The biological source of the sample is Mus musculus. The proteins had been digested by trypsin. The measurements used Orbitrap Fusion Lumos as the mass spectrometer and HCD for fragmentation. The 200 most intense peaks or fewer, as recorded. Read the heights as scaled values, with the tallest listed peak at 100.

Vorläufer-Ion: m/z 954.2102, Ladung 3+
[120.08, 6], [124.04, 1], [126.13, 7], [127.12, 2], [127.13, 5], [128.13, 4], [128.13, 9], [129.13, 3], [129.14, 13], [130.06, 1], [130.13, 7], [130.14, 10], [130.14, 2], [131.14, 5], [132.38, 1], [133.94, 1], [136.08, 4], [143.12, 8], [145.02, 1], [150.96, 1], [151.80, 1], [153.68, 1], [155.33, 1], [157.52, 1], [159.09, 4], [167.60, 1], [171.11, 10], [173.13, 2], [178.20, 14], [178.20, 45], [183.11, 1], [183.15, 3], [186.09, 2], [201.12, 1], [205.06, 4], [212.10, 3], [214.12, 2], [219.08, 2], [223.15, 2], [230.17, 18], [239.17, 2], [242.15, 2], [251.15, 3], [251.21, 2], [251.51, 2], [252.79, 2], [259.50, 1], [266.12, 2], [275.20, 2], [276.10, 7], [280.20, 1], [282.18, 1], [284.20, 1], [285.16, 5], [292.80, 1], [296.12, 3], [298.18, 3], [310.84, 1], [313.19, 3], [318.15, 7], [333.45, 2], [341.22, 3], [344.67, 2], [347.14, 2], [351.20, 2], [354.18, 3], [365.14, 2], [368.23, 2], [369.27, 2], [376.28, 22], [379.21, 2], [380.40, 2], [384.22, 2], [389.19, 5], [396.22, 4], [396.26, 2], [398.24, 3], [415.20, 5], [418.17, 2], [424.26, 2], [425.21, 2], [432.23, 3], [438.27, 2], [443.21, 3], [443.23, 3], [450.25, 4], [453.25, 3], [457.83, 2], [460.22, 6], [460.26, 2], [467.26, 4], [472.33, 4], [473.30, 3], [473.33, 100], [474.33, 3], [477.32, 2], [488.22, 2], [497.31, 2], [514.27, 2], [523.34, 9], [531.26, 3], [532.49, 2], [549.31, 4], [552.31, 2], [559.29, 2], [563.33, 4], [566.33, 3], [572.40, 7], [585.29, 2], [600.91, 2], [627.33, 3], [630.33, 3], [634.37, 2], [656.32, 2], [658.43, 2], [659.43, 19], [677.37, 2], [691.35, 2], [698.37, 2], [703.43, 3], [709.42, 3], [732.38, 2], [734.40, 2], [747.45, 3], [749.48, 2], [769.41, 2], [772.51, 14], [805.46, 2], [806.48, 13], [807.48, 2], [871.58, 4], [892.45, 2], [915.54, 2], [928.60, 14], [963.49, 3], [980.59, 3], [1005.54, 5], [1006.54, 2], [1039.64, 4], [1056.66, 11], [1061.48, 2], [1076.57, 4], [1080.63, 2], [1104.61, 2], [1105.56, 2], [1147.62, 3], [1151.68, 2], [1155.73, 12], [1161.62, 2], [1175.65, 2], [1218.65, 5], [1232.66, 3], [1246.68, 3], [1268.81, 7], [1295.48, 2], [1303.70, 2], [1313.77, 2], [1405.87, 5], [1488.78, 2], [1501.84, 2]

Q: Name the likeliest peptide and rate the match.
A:
1. AVLGM[Oxidation]AAAAEELLAQHLVQGVISVPK[TMT6plex] | confident, 99%

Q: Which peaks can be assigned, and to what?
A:
| m/z | ion |
|---|---|
| 126.13 | reporter ion |
| 127.12 | reporter ion |
| 127.13 | reporter ion |
| 128.13 | reporter ion |
| 128.13 | reporter ion |
| 129.13 | reporter ion |
| 129.14 | reporter ion |
| 130.13 | reporter ion |
| 130.14 | reporter ion |
| 130.14 | reporter ion |
| 131.14 | reporter ion |
| 143.12 | a(2) |
| 171.11 | b(2) |
| 173.13 | internal-IS-CO |
| 183.11 | internal-IS-H2O |
| 186.09 | internal-QG |
| 201.12 | internal-IS |
| 205.06 | internal-GM[Oxidation] |
| 214.12 | internal-AAA |
| 219.08 | internal-M[Oxidation]A |
| 223.15 | internal-HL-CO |
| 230.17 | intact tag |
| 251.15 | internal-HL |
| 266.12 | internal-QH |
| 276.10 | internal-GM[Oxidation]A |
| 284.20 | b(3) |
| 285.16 | internal-VQG |
| 313.19 | internal-LAQ |
| 318.15 | internal-LGM[Oxidation] |
| 341.22 | b(4) |
| 347.14 | internal-GM[Oxidation]AA |
| 376.28 | y(1) |
| 379.21 | internal-QHL |
| 384.22 | internal-VQGV |
| 389.19 | internal-LGM[Oxidation]A |
| 398.24 | internal-LVQG |
| 424.26 | b(5)-CH4SO |
| 443.21 | internal-AEEL |
| 450.25 | internal-LAQH |
| 473.33 | y(2) |
| 474.33 | y(2) M+1 |
| 559.29 | b(6) |
| 566.33 | b(7)-CH4SO |
| 572.40 | y(3) |
| 630.33 | b(7) |
| 659.43 | y(4) |
| 703.43 | y(11)++ |
| 772.51 | y(5) |
| 871.58 | y(6) |
| 928.60 | y(7) |
| 980.59 | y(16)++ |
| 1039.64 | y(8)-NH3 |
| 1056.66 | y(8) |
| 1080.63 | y(18)++ |
| 1155.73 | y(9) |
| 1268.81 | y(10) |
| 1405.87 | y(11) |

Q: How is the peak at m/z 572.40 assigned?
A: Peak at m/z 572.40, assigned y(3): the last 3 residues (VPK), charge 1+.